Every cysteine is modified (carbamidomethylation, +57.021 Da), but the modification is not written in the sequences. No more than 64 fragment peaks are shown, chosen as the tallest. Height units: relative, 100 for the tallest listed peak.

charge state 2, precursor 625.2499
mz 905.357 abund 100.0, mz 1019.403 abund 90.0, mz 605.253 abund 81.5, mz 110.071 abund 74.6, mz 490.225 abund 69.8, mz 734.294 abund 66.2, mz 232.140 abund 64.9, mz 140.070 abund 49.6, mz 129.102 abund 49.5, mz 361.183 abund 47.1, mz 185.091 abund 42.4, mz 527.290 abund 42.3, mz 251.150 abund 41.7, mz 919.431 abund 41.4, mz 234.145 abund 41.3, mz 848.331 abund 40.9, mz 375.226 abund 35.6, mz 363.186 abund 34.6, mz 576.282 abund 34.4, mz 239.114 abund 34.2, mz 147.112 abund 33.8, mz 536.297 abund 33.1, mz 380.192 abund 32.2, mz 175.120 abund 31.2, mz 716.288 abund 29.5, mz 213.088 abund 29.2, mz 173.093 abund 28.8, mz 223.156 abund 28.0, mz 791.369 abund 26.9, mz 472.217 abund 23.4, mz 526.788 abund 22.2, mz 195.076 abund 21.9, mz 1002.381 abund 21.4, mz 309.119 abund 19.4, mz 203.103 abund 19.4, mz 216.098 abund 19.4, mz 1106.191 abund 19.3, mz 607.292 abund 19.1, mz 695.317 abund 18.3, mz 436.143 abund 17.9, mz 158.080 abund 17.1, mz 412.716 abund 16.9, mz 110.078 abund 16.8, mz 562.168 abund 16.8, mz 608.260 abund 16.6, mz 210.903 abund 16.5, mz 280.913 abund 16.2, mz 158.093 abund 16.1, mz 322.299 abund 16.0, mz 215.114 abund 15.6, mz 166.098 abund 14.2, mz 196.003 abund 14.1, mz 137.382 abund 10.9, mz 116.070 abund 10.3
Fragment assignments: {"905.36": "y8", "1019.40": "y9", "605.25": "y5", "490.23": "y4", "734.29": "y6", "232.14": "y2", "361.18": "y3", "848.33": "y7", "175.12": "y1", "716.29": "y6-H2O", "213.09": "b2-H2O", "472.22": "y4-H2O", "1002.38": "y9-NH3", "203.10": "a2", "216.10": "int TN", "158.09": "y1-NH3", "215.11": "y2-NH3"}
Candidates:
1. ETNGNEDEEGR, 0.99
Mods: none | Chemical formula: C46H72N16O25 | Explained intensity: 43% | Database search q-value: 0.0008 | Source protein: Probable ATP-dependent RNA helicase DDX23 (DDX23, Q9BUQ8) | Taxon: Homo sapiens

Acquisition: In terms of species, the sample is from Homo sapiens. Experimental condition: strain: HEK293T; material: cells; genotype: overexpression of Flag-tagged Amuc_2172; treatment: bait: Flag-Amuc_2172; extract: anti-Flag immunoprecipitation. The proteins were cleaved with trypsin. Which instrument and fragmentation? Orbitrap Fusion Lumos and HCD.